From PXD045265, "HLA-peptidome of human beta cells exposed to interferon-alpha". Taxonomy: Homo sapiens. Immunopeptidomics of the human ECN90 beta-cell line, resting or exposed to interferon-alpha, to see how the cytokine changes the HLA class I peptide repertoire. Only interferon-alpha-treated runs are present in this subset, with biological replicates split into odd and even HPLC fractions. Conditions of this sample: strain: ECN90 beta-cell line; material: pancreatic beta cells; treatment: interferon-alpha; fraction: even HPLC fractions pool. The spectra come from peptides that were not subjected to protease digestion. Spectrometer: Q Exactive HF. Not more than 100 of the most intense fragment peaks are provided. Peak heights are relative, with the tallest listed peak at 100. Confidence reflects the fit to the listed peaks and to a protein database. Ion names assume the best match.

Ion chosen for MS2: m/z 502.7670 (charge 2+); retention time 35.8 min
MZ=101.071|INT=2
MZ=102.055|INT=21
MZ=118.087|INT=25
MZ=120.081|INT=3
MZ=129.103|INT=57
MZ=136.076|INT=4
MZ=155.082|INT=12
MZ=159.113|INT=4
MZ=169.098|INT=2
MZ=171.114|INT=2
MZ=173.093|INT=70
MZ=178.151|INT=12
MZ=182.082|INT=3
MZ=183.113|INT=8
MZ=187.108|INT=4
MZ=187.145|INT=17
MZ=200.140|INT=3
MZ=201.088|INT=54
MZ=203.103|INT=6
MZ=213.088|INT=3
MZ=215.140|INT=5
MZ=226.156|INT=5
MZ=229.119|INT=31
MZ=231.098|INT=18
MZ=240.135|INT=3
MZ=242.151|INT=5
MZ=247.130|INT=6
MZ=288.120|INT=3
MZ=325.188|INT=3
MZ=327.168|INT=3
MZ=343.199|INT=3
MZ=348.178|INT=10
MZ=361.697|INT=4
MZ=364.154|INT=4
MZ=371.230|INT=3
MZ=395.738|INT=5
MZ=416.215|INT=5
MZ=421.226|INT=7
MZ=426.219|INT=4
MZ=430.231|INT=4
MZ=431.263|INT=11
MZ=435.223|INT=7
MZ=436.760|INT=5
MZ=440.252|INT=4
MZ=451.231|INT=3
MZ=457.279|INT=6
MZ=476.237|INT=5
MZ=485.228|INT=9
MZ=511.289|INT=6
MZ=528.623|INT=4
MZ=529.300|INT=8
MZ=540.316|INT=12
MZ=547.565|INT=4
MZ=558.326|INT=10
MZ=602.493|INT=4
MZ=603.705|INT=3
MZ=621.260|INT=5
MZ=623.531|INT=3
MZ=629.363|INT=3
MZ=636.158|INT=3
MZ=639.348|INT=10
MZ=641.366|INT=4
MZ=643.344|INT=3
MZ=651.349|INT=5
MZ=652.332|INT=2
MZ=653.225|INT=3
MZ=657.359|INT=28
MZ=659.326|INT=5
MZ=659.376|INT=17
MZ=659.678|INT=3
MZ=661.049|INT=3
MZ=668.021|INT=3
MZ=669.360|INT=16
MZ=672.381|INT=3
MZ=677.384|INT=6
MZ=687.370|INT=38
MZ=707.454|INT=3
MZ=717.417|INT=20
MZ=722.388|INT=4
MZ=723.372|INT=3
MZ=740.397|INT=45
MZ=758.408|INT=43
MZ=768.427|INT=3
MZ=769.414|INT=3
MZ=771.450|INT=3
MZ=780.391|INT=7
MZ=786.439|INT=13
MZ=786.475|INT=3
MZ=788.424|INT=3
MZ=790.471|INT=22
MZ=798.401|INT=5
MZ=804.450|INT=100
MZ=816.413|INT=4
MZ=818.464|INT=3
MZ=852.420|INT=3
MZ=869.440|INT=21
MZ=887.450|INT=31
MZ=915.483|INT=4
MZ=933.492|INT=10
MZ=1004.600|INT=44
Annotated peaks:
| m/z | ion |
|---|---|
| 101.071 | Imm-Q |
| 102.055 | Imm-E |
| 118.087 | y1 |
| 173.093 | a2 |
| 201.088 | b2 |
| 203.103 | internal TE-CO |
| 213.088 | internal TE-H2O |
| 229.119 | y2-H2O |
| 231.098 | internal TE |
| 242.151 | internal LQ |
| 247.130 | y2 |
| 288.120 | b3 |
| 325.188 | internal LQT-H2O |
| 343.199 | internal LQT |
| 348.178 | y3 |
| 416.215 | b4 |
| 435.223 | b8-H2O++ |
| 457.279 | internal SKLQ |
| 476.237 | y4 |
| 511.289 | b5-H2O |
| 529.300 | b5 |
| 629.363 | a6 |
| 639.348 | b6-H2O |
| 657.359 | b6 |
| 717.417 | y6 |
| 740.397 | b7-H2O |
| 758.408 | b7 |
| 786.439 | y7-H2O |
| 804.450 | y7 |
| 869.440 | b8-H2O |
| 887.450 | b8 |
| 915.483 | y8-H2O |
| 933.492 | y8 |
Candidate sequences: {"AESKLQTEV": "high, 99%"}
Error: +0.9 ppm | Cleavages seen: 8 of 8 | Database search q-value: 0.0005 | Order taken from the database: none